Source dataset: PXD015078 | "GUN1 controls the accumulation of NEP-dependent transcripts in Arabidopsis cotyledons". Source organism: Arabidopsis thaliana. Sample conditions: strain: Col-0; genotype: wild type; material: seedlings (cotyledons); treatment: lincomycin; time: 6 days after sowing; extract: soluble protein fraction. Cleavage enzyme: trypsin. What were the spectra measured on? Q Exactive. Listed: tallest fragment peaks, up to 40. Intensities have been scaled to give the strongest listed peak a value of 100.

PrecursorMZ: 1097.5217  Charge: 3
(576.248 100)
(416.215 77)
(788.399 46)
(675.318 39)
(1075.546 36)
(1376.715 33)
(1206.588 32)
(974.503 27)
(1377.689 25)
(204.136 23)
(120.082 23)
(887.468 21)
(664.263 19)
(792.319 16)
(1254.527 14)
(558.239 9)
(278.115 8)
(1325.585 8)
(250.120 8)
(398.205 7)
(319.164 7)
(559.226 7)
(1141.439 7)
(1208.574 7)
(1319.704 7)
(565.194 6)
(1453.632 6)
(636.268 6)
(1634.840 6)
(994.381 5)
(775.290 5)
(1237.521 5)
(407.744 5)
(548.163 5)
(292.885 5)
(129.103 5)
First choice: NYDGDVQSDFLAQGFGSLGLMTSVLVC[Carbamidomethyl]PDGK
Chance of being right: 99%
Next best: none
Modifications: carbamidomethylation on C27 | Calculated mass: 3289.5271 Da | Precursor mass error: +4.9 ppm | Share of listed intensity explained: 92% | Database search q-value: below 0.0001 | Order not shown by the fragments: N1-Y2, D3-D5, S8-D9, G14-L18, G19-L20, G30-K31
Marked peaks:
(576.248 100) <y5>
(416.215 77) <y4>
(788.399 46) <y7>
(675.318 39) <y6>
(1075.546 36) <y10>
(1376.715 33) <y13>
(1206.588 32) <y11>
(974.503 27) <y9>
(1377.689 25) <?>
(204.136 23) <y2>
(120.082 23) <imm. F>
(887.468 21) <y8>
(664.263 19) <b6>
(792.319 16) <b7>
(1254.527 14) <b11>
(558.239 9) <y5-H2O>
(278.115 8) <b2>
(1325.585 8) <b12>
(250.120 8) <a2>
(398.205 7) <y4-H2O>
(319.164 7) <y3>
(559.226 7) <y5-NH3>
(1141.439 7) <b10>
(1208.574 7) <?>
(1319.704 7) <?>
(565.194 6) <b5>
(1453.632 6) <b13>
(636.268 6) <a6>
(1634.840 6) <?>
(994.381 5) <b9>
(775.290 5) <b7-NH3>
(1237.521 5) <b11-NH3>
(407.744 5) <?>
(548.163 5) <b5-NH3>
(292.885 5) <?>
(129.103 5) <y1-H2O>